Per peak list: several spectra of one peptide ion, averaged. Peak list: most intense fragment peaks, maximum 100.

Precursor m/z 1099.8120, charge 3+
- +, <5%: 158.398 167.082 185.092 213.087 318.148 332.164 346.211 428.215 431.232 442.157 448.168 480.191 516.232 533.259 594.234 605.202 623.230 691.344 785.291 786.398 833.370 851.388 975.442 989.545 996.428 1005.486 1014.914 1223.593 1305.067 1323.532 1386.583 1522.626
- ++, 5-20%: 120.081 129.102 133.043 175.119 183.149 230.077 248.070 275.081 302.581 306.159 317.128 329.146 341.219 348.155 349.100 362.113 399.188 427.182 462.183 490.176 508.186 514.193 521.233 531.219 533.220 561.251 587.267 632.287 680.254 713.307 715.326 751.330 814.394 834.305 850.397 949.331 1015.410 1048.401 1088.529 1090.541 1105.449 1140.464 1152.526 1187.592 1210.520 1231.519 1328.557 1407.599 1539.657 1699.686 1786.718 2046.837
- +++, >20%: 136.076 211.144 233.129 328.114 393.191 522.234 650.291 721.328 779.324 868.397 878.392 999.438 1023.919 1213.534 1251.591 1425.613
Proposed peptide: VGC(+57.02)MLAM(+15.99)VPLYPYSC(+57.02)NPDDVMFAQESMR
Reliability: very strong, 99%
Mods: carbamidomethylation on C3, oxidation on M7 and carbamidomethylation on C15 | Calculated monoisotopic mass: 3296.4143 Da | Intensity explained: 81% | Source protein: 6-phospho-beta-glucosidase BglA (bglA, Q46829) | Protein's organism: Escherichia coli | Residues the ladder does not order: V1-C3, P12-Y13, D19-V20
Peaks accounted for: 120.081 (immonium F) | 129.102 (a(2)) | 133.043 (immonium C(cam)) | 136.076 (immonium Y) | 175.119 (y(1)) | 183.149 (internal PL-28) | 185.092 (internal PD-28) | 211.144 (internal PL) | 213.087 (internal PD) | 248.070 (internal SC(+57.02)) | 275.081 (internal C(+57.02)N) | 306.159 (y(2)) | 317.128 (b(3)) | 318.148 (internal AM(+15.99)V) | 328.114 (internal PDD) | 329.146 (internal AQE) | 332.164 (internal LAM(+15.99)) | 348.155 (internal PYS) | 349.100 (internal GC(+57.02)M) | 362.113 (internal SC(+57.02)N) | 393.191 (y(3)) | 427.182 (internal PDDV) | 431.232 (internal LAM(+15.99)V) | 442.157 (internal NPDD) | 448.168 (b(4)) | 462.183 (internal GC(+57.02)ML) | 508.186 (internal PYSC(+57.02)) | 522.234 (y(4)) | 533.259 (a(5)) | 561.251 (b(5)) | 632.287 (b(6)) | 650.291 (y(5)) | 713.307 (y(12)(2+)) | 715.326 (b(7)-64) | 721.328 (y(6)) | 751.330 (a(7)) | 779.324 (b(7)) | 814.394 (b(8)-64) | 850.397 (a(8)) | 851.388 (a(8) iso1) | 868.397 (y(7)) | 878.392 (b(8)) | 975.442 (b(9)) | 999.438 (y(8)) | 1014.914 (y(17)-18(2+)) | 1015.410 (y(17)-17(2+)) | 1023.919 (y(17)(2+)) | 1088.529 (b(10)) | 1105.449 (y(18)(2+)) | 1187.592 (b(11)-64) | 1210.520 (y(20)(2+)) | 1213.534 (y(10)) | 1223.593 (a(11)) | 1251.591 (b(11)) | 1328.557 (y(11)) | 1407.599 (y(12)-18) | 1425.613 (y(12)) | 1522.626 (y(13)-17) | 1539.657 (y(13)) | 1699.686 (y(14)) | 1786.718 (y(15)) | 2046.837 (y(17))

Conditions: Biological source: Escherichia coli. The experiment used HCD for fragmentation.